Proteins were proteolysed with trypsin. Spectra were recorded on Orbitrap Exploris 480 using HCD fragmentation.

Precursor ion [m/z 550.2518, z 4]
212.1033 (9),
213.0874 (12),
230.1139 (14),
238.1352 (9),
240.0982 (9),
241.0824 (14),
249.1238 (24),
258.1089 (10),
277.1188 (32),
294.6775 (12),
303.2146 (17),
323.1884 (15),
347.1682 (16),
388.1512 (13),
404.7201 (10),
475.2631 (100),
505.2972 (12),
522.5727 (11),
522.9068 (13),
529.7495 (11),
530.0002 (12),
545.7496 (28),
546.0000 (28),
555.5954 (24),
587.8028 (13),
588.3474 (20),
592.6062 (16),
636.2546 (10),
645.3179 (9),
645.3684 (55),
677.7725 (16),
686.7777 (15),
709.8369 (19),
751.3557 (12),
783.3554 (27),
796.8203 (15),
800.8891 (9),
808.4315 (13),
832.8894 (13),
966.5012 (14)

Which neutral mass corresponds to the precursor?
2196.978 Da; that is (m/z − 1.00728) times 4.

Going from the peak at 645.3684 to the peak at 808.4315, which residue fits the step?
The observed gap, 163.0631, agrees with the residue mass of tyrosine (Y), 163.0633.

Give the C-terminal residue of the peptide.
K (lysine).

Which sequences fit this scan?
QEFEVM[Oxidation]EDHAGTYGLGDRK - almost certain, 99%

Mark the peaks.
230.11 a2, 238.14 y4(2+), 240.10 b2-H2O, 241.08 b2-NH3, 249.12 internal EF-CO, 258.11 b2, 277.12 internal EF, 294.68 y5(2+), 303.21 y2, 323.19 y6(2+), 388.15 b3-NH3, 404.72 y7(2+), 475.26 y4, 522.57 y14(3+), 522.91 y14(3+) 13C, 545.75 p-H2O(4+), 546.00 p-NH3(4+), 555.60 y15(3+), 587.80 y11(2+), 588.35 y5, 636.25 b11-H2O(2+), 645.32 y12(2+), 645.37 y6, 686.78 b12-H2O(2+), 709.84 y13(2+), 751.36 y14-CH4SO(2+), 783.36 y14(2+), 796.82 b14-H2O(2+), 800.89 y15-CH4SO(2+), 808.43 y7, 832.89 y15(2+), 966.50 y9

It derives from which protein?
Microtubule-associated protein tau (MAPT, P10636), residues 6 to 24.